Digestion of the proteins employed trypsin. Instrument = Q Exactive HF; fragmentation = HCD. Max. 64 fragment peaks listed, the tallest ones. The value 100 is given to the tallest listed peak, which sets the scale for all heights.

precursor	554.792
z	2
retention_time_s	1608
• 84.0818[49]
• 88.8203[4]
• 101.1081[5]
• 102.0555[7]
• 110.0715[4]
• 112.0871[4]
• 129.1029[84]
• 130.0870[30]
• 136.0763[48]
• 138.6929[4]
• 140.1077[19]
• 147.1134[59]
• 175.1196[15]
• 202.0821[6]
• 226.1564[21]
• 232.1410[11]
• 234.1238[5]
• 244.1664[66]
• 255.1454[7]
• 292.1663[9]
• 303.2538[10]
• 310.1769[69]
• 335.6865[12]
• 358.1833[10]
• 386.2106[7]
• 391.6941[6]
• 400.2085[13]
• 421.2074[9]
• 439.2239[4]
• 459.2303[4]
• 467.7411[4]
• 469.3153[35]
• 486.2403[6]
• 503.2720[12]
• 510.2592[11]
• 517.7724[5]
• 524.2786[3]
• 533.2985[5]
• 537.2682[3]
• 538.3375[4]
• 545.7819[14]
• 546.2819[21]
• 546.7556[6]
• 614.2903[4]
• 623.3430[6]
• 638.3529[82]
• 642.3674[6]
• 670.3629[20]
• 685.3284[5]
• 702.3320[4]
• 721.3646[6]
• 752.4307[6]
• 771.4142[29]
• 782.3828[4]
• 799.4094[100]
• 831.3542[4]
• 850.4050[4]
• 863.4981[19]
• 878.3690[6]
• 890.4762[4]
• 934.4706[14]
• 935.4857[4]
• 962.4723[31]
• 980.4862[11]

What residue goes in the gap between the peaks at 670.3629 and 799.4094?
Spacing 129.0465 -> glutamate (E), residue mass 129.0426.

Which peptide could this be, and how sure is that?
SNRQK[+56.0262]EYK (probable)

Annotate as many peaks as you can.
- 799.4094: b6
- 129.1029: y1-H2O
- 310.1769: y2
- 147.1134: y1
- 84.0818: imm. K-NH3
- 136.0763: imm. Y
- 962.4723: b7
- 130.0870: y1-NH3
- 771.4142: a6
- 546.2819: p-NH3++
- 670.3629: b5
- 545.7819: p-H2O++
- 400.2085: b6++
- 335.6865: b5++
- 358.1833: b3
- 421.2074: y3-H2O
- 292.1663: y2-H2O
- 102.0555: imm. E
- 642.3674: a5
- 486.2403: b4
- 202.0821: b2
- 391.6941: b6-NH3++
- 623.3430: y4
- 101.1081: imm. K
- 782.3828: b6-NH3
- 890.4762: y6-NH3
- 112.0871: imm. R-NH3
- 439.2239: y3